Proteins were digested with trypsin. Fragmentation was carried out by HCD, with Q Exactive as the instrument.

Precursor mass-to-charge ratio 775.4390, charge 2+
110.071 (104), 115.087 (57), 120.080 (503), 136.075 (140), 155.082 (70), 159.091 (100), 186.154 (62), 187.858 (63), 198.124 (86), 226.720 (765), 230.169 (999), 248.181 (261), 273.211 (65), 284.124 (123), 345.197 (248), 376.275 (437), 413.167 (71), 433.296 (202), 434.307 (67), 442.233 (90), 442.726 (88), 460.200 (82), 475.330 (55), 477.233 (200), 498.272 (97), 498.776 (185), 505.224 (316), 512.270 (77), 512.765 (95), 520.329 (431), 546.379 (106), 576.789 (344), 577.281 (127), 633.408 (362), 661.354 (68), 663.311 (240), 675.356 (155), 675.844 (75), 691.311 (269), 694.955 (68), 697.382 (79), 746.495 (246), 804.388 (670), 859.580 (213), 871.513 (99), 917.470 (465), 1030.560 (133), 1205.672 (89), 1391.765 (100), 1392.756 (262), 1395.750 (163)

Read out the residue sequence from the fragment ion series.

Neutral precursor mass: 1548.863 Da, from m/z 775.4390 at charge 2+.

y series, C-terminal residue first, counted from water plus a proton (19.018):
y1 376.275: +357.257 = K(+229.16)
y2 433.296: +57.021 = G
y3 520.329: +87.033 = S
y4 633.408: +113.079 = L/I
y5 746.495: +113.087 = L/I
y6 859.580: +113.085 = L/I
Step from the last y ion to MH+: 690.29 = an unresolved gap

Beginning at a proton (1.007), read the b ions from the N-terminus:
b1 345.197: +344.190 = D with the terminal +229.16
b2 505.224: +160.027 = C(+57.02)
b3 691.311: +186.087 = W
b4 804.388: +113.077 = L/I
b5 917.470: +113.082 = L/I
b6 1030.560: +113.090 = L/I
How far from the last b ion to MH+ minus water? 501.30 = an unresolved gap

The match is the peptide [TMT6plex]-DC[Carbamidomethyl]WLIISGK[TMT6plex]. Its calculated mass is 1548.874 Da. Telling L from I takes more than these masses.

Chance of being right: 99%
Annotated peaks: [(376.275, "y1"), (433.296, "y2"), (520.329, "y3"), (633.408, "y4"), (746.495, "y5"), (859.580, "y6"), (345.197, "b1"), (505.224, "b2"), (691.311, "b3"), (804.388, "b4"), (917.470, "b5"), (1030.560, "b6"), (477.233, "a2"), (663.311, "a3"), (460.200, "int C[Carbamidomethyl]WL"), (159.091, "immonium W"), (230.169, "whole tag"), (434.307, "y2 iso1")]